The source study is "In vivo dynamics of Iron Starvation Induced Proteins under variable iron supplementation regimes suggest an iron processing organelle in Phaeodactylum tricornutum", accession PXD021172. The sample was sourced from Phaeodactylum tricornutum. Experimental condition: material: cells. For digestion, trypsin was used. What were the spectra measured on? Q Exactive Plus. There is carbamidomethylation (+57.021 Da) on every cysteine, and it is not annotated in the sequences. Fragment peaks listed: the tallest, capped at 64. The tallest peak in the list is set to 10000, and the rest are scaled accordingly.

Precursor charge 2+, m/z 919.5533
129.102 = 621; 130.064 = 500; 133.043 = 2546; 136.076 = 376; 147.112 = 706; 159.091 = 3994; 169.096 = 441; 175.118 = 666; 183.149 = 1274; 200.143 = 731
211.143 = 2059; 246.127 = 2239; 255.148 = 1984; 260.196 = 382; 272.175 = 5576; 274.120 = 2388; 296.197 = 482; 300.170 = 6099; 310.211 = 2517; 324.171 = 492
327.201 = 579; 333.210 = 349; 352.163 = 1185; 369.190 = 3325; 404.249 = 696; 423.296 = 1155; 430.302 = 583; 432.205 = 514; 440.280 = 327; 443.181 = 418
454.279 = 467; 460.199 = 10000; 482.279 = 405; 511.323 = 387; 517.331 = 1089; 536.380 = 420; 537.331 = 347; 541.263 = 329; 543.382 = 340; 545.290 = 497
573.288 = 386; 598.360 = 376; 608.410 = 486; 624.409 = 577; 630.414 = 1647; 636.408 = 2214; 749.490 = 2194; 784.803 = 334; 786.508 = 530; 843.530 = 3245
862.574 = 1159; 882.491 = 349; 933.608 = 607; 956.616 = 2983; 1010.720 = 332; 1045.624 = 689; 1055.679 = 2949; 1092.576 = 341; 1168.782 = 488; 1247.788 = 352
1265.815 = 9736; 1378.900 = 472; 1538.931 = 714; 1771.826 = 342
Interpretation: WLCLPIVIGGVILASVK
Confidence in the match: secure, 99%
Chemical formula: C88H148N20O20S
Calculated monoisotopic mass: 1837.0899 Da
Protein's organism: Phaeodactylum tricornutum
Observed mass: 1837.092 Da
Annotation: 460.199 = b_3, 1265.815 = y_13, 300.170 = b_2, 272.175 = a_2, 159.091 = W immonium, 843.530 = y_9, 956.616 = y_10, 1055.679 = y_11, 133.043 = C(cam) immonium, 310.211 = internal PIV, 274.120 = internal LC, 246.127 = internal LC-CO, 211.143 = internal LP, 630.414 = y_6, 183.149 = internal LP-CO, 423.296 = internal LPIV, 517.331 = y_5, 1538.931 = y_15, 147.112 = y_1, 404.249 = y_4, 129.102 = y_1-H2O, 327.201 = internal VIGG, 624.409 = y_13-H2O++, 786.508 = y_8, 432.205 = a_3, 545.290 = a_4, 1378.900 = y_14, 573.288 = b_4, 333.210 = y_3, 882.491 = b_7